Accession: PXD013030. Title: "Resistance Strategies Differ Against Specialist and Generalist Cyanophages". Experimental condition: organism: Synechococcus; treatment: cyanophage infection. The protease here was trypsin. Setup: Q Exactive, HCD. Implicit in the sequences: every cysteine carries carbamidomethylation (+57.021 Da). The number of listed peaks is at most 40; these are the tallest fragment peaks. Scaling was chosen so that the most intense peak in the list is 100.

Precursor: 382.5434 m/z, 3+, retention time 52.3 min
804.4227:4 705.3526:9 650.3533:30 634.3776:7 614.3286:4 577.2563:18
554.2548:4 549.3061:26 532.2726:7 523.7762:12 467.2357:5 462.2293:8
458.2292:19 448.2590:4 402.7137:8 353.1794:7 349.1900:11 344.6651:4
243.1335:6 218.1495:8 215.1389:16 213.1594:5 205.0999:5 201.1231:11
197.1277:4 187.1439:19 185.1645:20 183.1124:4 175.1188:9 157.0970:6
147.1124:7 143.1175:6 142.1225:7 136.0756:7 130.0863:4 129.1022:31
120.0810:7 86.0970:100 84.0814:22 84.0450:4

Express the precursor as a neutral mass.
1144.608 Da, which is the difference m/z − 1.00728 multiplied by 3.

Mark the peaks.
ion	m/z
y1	175.1188
y4	462.2293
y5	577.2563
y6	705.3526
y6^2+	353.1794
y7	804.4227
y7^2+	402.7137
y8^2+	467.2357
y9^2+	523.7762
b2	213.1594
y6-NH3^2+	344.6651
y8-H2O^2+	458.2292
a2	185.1645
int LE-CO	215.1389
int LE	243.1335
E-H2O immonium	84.0450
K-NH3 immonium	84.0814
L/I immonium	86.0970

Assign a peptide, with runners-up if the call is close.
VLEVKDEASR
Chance of being right: 99%

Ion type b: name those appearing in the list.
b2.

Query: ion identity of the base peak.
The identity of the m/z 86.0970 peak is L/I immonium: the immonium ion of leucine or isoleucine.

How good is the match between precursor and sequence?
Using the theoretical m/z of 382.5435, one obtains an error of -0.4 ppm.